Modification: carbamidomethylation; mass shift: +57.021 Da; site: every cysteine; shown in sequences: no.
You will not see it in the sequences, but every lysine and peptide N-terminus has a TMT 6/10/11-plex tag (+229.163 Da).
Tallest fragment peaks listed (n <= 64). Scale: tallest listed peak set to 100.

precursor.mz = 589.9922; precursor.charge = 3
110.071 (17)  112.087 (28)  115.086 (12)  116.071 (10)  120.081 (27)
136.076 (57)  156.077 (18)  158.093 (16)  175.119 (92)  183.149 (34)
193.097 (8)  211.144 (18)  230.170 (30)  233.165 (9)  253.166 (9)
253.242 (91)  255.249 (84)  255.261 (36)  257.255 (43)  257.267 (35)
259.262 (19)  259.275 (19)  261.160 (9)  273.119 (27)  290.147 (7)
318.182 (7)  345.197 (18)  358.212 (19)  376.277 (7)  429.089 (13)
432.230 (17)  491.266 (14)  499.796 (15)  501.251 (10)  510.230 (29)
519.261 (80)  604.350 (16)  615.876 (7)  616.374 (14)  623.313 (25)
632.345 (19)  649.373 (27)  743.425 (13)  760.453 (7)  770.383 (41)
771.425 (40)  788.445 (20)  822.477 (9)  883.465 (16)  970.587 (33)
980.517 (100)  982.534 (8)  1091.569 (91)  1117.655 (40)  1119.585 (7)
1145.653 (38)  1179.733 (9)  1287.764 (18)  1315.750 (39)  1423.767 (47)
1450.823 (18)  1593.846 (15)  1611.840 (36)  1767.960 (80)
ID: DSSLRPIFLGYDR
Estimated probability: 99%
Could also be: none found
Chemical formula: C77[13C]4H127N20[15N]O23
Calculated mass: 1766.9518 Da
Bond coverage: 12 of 12
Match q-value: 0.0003
Source protein: Carbonic anhydrase (A0A3Q2E7X8)
Protein positions: 42-54
Measured neutral mass: 1766.955 Da
Fragment annotation:
110.071 (17) [unassigned]  112.087 (28) [imm(R-NH3)]  115.086 (12) [unassigned]  116.071 (10) [unassigned]  120.081 (27) [imm(F)]
136.076 (57) [imm(Y)]  156.077 (18) [unassigned]  158.093 (16) [y1-NH3]  175.119 (92) [y1]  183.149 (34) [int(PI-CO)]
193.097 (8) [unassigned]  211.144 (18) [int(PI)]  230.170 (30) [intact tag]  233.165 (9) [int(IF-CO)]  253.166 (9) [unassigned]
253.242 (91) [unassigned]  255.249 (84) [unassigned]  255.261 (36) [unassigned]  257.255 (43) [unassigned]  257.267 (35) [unassigned]
259.262 (19) [unassigned]  259.275 (19) [unassigned]  261.160 (9) [int(IF)]  273.119 (27) [y2-NH3]  290.147 (7) [y2]
318.182 (7) [int(FLG)]  345.197 (18) [b1]  358.212 (19) [int(PIF)]  376.277 (7) [unassigned]  429.089 (13) [unassigned]
432.230 (17) [b2]  491.266 (14) [a3]  499.796 (15) [b7++]  501.251 (10) [b3-H2O]  510.230 (29) [y4]
519.261 (80) [b3]  604.350 (16) [a4]  615.876 (7) [unassigned]  616.374 (14) [unassigned]  623.313 (25) [y5]
632.345 (19) [b4]  649.373 (27) [b10-H2O++]  743.425 (13) [unassigned]  760.453 (7) [a5]  770.383 (41) [y6]
771.425 (40) [b5-NH3]  788.445 (20) [b5]  822.477 (9) [unassigned]  883.465 (16) [y7]  970.587 (33) [unassigned]
980.517 (100) [y8]  982.534 (8) [unassigned]  1091.569 (91) [unassigned]  1117.655 (40) [a8]  1119.585 (7) [y9-NH3]
1145.653 (38) [b8]  1179.733 (9) [unassigned]  1287.764 (18) [a10]  1315.750 (39) [b10]  1423.767 (47) [y12]
1450.823 (18) [unassigned]  1593.846 (15) [b12]  1611.840 (36) [unassigned]  1767.960 (80) [precursor]

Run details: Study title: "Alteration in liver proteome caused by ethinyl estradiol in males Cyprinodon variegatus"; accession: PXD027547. Species: Cyprinodon variegatus. Experimental condition: run type: fraction series; material: liver; sex: male; TMT mix: 5 ethinyl estradiol 100 ng/L pools and 5 solvent control (DMSO) pools; time: 7 days exposure. Protease: trypsin. What were the spectra measured on? LTQ Orbitrap Elite.